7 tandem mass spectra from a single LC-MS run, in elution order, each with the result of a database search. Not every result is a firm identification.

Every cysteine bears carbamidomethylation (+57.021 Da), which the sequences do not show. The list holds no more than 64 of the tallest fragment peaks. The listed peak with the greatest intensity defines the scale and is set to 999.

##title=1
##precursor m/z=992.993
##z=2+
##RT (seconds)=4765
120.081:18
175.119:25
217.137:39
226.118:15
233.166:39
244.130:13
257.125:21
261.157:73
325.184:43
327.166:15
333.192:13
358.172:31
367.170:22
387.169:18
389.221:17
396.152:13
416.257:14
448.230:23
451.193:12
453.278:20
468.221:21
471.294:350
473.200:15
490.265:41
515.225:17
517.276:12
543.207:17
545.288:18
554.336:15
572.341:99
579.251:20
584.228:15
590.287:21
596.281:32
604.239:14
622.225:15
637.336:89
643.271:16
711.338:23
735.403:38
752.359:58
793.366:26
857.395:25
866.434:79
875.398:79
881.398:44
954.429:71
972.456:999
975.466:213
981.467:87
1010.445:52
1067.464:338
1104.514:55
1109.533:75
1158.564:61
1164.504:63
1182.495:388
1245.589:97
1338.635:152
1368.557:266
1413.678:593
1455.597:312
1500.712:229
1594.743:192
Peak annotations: 120.081 -> F immonium | 233.166 -> a2+ | 244.130 -> y2-NH3+ | 257.125 -> internal QGA | 261.157 -> b2+ | 358.172 -> internal QTQ | 389.221 -> b3+ | 453.278 -> y4-H2O+ | 471.294 -> y4+ | 473.200 -> internal TQQD | 517.276 -> b5+ | 554.336 -> y5-H2O+ | 572.341 -> y5+ | 735.403 -> y6+ | 866.434 -> y7+ | 981.467 -> y8+ | 1109.533 -> y9+ | 1338.635 -> y11+ | 1594.743 -> y14+
Possible peptides: {"FLQGAQTQQDMYTPINK selected as M+2": "99%"}
PTMs: none | Backbone bonds with an ion: 10 of 16 | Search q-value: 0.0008

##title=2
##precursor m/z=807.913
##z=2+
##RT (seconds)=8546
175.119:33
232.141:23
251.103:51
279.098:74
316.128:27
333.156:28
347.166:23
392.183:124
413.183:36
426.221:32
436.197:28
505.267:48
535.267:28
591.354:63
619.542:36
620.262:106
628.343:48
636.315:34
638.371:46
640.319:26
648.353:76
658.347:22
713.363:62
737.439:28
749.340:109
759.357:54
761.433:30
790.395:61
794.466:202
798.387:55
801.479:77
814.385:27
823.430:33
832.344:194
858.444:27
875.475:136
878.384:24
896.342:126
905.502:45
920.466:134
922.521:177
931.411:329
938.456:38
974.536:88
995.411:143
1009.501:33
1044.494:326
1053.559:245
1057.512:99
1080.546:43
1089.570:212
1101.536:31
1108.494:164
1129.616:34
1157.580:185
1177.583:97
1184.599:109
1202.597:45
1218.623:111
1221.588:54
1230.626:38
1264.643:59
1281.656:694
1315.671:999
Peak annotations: 175.119 -> y1+ | 316.128 -> b3-NH3+ | 333.156 -> b3+ | 413.183 -> b4-NH3+ | 426.221 -> y3+ | 638.371 -> y5+ | 737.439 -> y6+ | 794.466 -> y7+ | 905.502 -> y8-NH3+ | 922.521 -> y8+ | 1053.559 -> y9+ | 1184.599 -> y10+ | 1264.643 -> y11-NH3+ | 1281.656 -> y11+
Possible peptides: {"QGFPMMQGVLVNHR selected as M+1": "99%"}
PTMs: none | Backbone bonds with an ion: 9 of 13 | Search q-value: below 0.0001

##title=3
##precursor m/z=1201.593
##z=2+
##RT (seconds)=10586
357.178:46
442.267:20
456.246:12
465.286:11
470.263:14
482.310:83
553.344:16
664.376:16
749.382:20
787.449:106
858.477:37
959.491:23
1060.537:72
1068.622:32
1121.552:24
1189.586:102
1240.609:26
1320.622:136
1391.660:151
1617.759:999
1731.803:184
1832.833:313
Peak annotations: 357.178 -> b4+ | 442.267 -> a5+ | 465.286 -> y4-NH3+ | 470.263 -> b5+ | 482.310 -> y4+ | 553.344 -> y5+ | 787.449 -> y7+ | 959.491 -> y9+ | 1060.537 -> y10+ | 1189.586 -> y11+ | 1320.622 -> y12+ | 1391.660 -> y13+ | 1617.759 -> y15+ | 1731.803 -> y16+ | 1832.833 -> y17+
Possible peptides: {"AGIDIVTNPEAMETGDAYAPPIR selected as M+1": "99%"}
PTMs: none | Backbone bonds with an ion: 13 of 22 | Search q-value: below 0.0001

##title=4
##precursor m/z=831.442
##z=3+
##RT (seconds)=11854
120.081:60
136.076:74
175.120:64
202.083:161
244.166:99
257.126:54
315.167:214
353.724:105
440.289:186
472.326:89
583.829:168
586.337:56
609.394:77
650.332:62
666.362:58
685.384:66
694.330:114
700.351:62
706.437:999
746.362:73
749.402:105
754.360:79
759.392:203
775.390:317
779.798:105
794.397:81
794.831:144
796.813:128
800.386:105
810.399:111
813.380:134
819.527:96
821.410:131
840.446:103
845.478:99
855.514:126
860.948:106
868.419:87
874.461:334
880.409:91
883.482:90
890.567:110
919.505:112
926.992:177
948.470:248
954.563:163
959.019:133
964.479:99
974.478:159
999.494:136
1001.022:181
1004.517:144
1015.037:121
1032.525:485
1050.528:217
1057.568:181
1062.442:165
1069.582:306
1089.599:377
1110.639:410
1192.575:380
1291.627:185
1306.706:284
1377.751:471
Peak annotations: 120.081 -> F immonium | 175.120 -> y1+ | 202.083 -> b2+ | 315.167 -> b3+ | 650.332 -> y6+ | 749.402 -> y7+ | 919.505 -> y9+ | 1032.525 -> y21++ | 1089.599 -> y11+
Possible peptides: {"SNLLFSSTTVASGHAVAVVVATGM[Oxidation]R selected as M+1": "85%"}
PTMs: oxidation on M24 | Backbone bonds with an ion: 8 of 24 | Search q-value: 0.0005

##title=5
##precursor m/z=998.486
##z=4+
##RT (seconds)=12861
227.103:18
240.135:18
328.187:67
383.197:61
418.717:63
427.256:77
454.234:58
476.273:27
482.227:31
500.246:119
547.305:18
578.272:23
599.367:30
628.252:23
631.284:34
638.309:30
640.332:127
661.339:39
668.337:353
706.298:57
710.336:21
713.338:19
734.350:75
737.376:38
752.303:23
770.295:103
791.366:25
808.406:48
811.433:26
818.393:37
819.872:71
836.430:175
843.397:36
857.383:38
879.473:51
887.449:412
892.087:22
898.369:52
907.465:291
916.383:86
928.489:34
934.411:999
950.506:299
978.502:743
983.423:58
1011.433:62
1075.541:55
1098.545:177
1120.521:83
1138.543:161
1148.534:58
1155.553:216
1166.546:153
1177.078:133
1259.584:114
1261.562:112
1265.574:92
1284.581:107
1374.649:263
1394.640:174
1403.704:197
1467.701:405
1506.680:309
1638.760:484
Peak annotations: 227.103 -> internal PE | 240.135 -> internal APA | 383.197 -> b7++ | 418.717 -> b8++ | 454.234 -> b9++ | 476.273 -> y4+ | 482.227 -> b4-H2O+ | 500.246 -> b4+ | 547.305 -> y5+ | 628.252 -> internal PENATD | 661.339 -> y6+ | 668.337 -> b6+ | 819.872 -> y15++ | 836.430 -> b8+ | 879.473 -> a9+ | 887.449 -> y8+ | 907.465 -> b9+ | 950.506 -> a10+ | 978.502 -> b10+ | 1075.541 -> b11+ | 1098.545 -> y10+ | 1138.543 -> y11-NH3+ | 1148.534 -> b31+++ | 1155.553 -> y11+ | 1284.581 -> y12+ | 1394.640 -> y13-H2O+ | 1506.680 -> y26++ | 1638.760 -> y15+
Possible peptides: {"ERVDPAPAAAPESEYEYLLHLPEQEGPNPENATDLK selected as M+1": "90%"}
PTMs: none | Backbone bonds with an ion: 15 of 35 | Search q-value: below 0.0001

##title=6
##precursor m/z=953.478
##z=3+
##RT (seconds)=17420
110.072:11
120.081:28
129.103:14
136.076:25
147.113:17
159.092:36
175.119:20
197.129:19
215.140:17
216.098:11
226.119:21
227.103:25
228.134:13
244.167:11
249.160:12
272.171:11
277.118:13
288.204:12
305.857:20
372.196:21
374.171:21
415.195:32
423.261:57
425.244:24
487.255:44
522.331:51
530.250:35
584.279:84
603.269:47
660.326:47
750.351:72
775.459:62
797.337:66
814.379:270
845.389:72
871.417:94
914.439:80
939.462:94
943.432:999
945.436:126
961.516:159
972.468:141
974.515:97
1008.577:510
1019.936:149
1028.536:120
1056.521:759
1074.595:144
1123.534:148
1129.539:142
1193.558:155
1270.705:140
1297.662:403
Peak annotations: 120.081 -> F immonium | 129.103 -> y1-H2O+ | 136.076 -> Y immonium | 147.113 -> y1+ | 159.092 -> W immonium | 216.098 -> b2+ | 227.103 -> internal PE | 277.118 -> internal EF | 372.196 -> b3+ | 374.171 -> internal PEF | 415.195 -> internal IWD | 423.261 -> y3+ | 487.255 -> internal PEFL | 522.331 -> y4+ | 584.279 -> b5+ | 814.379 -> b7+ | 943.432 -> b8+ | 1008.577 -> y8+ | 1056.521 -> b9+ | 1297.662 -> y11+
Possible peptides: {"TNRPDMVEIWDTTSSDPEFLVYLK selected as M+2": "90%"}
PTMs: none | Backbone bonds with an ion: 11 of 23 | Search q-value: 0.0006

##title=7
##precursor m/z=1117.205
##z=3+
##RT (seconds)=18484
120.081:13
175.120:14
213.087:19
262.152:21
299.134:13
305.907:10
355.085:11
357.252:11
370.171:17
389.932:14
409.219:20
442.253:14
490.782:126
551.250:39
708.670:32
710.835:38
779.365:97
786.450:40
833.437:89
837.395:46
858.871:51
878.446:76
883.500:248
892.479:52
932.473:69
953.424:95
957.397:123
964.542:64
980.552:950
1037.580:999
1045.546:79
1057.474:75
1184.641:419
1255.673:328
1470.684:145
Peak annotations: 120.081 -> F immonium | 175.120 -> y1+ | 213.087 -> b2-H2O+ | 299.134 -> internal PNS | 370.171 -> internal PNSA | 442.253 -> y8++ | 490.782 -> y9++ | 786.450 -> y7+ | 883.500 -> y8+ | 980.552 -> y9+ | 1037.580 -> y10+ | 1184.641 -> y11+ | 1255.673 -> y12+
Possible peptides: {"ETLPFTCCYKPNSAFFEAFGPPGLQALER selected as M+2": "80%", "ETLPFTCCYKPN[Deamidated]SAFFEAFGPPGLQALER selected as M+1": "5%"}
A deamidated peptide is hard to tell from a heavier isotope of the unmodified one.

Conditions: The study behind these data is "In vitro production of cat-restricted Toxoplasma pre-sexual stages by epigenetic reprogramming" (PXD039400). Species listed for the study: Homo sapiens and Toxoplasma gondii RH. Experimental condition: strain: RH AP2XII-1 mAID / AP2XI-2 mAID; material: infected human foreskin fibroblast cells; genotype: AP2XII-1 and AP2XI-2 conditional double knockdown (auxin-inducible degron); treatment: indole-3-acetic acid (AP2 depletion); time: 48 h; medium: DMEM with 10% fetal bovine serum. The protease used was trypsin. The instrument in this experiment was Q Exactive HF.